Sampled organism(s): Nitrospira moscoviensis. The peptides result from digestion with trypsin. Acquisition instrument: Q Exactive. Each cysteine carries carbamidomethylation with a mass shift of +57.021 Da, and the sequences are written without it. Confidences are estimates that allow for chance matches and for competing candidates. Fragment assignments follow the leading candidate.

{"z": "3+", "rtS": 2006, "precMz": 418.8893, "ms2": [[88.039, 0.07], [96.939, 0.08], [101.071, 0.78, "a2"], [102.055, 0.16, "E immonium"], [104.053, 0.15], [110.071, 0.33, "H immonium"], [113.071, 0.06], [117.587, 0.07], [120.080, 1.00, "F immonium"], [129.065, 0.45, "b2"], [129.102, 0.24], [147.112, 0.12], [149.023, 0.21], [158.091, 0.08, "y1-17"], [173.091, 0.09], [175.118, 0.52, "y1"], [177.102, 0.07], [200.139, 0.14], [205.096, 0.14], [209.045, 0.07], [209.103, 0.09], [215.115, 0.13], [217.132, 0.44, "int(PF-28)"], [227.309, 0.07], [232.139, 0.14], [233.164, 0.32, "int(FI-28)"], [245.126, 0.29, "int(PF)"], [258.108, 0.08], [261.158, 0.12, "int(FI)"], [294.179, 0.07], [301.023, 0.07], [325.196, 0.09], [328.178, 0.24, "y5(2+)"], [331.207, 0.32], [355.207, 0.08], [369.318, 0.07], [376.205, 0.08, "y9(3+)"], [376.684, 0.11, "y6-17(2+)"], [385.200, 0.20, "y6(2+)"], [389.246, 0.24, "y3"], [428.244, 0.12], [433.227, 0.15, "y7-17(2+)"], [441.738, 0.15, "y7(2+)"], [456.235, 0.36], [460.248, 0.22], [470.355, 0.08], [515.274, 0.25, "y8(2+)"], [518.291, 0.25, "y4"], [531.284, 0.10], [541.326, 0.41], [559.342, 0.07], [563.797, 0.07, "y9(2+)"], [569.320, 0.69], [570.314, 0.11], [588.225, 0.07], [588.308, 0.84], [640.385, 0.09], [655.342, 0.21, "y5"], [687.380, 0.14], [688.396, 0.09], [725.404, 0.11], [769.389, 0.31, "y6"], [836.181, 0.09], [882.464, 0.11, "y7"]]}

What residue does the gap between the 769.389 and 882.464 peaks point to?
The observed gap, 113.075, agrees with the residue mass of leucine or isoleucine (L/I), 113.084.

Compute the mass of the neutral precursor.
From (m/z − 1.00728) × 3 we get 1253.646 Da.

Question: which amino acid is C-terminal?
Arginine, symbol R.

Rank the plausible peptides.
GAPFINHETLR
Probability correct: 99%
Probable co-eluting peptide: RPAMLVGAEVGR/3 at m/z 419.23, with y2 at 232.139; b3 at 325.196; y3 at 331.207; b4 at 456.235; y4 at 460.248; y5 at 531.284; b5 at 569.320; y6 at 588.308; b7 at 725.404